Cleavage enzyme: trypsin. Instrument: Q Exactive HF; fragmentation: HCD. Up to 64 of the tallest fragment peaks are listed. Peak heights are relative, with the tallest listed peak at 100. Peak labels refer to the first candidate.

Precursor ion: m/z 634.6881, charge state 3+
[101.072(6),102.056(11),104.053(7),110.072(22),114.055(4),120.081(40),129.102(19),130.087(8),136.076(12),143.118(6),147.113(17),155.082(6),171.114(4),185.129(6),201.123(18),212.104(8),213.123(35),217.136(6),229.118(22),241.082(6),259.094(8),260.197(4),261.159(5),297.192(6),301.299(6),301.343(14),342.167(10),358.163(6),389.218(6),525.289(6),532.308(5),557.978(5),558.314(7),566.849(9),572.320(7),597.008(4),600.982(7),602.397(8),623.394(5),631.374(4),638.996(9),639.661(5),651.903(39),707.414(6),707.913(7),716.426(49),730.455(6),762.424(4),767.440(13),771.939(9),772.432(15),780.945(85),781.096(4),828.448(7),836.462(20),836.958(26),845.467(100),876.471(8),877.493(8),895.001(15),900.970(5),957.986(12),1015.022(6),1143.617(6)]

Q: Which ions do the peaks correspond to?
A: 101.072 = imm. Q | 102.056 = imm. E | 114.055 = b1 | 120.081 = imm. F | 129.102 = y1-H2O | 130.087 = y1-NH3 | 143.118 = GL-CO internal | 147.113 = y1 | 171.114 = GL internal | 185.129 = a2 | 201.123 = VE-CO internal | 213.123 = b2 | 229.118 = VE internal | 241.082 = EE-H2O internal | 259.094 = EE internal | 260.197 = y2 | 342.167 = b3 | 358.163 = VEE internal | 566.849 = y9^2 | 597.008 = y15^3 | 602.397 = y5 | 623.394 = y10^2 | 651.903 = y11^2 | 707.414 = y12-H2O^2 | 707.913 = y12-NH3^2 | 716.426 = y12^2 | 730.455 = y6 | 771.939 = y13-H2O^2 | 772.432 = y13-NH3^2 | 780.945 = y13^2 | 836.462 = y14-H2O^2 | 836.958 = y14-NH3^2 | 845.467 = y14^2 | 895.001 = y15^2

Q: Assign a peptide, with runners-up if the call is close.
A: [Acetyl]-AVEEEGLRVFQSVRIK, very high, 99%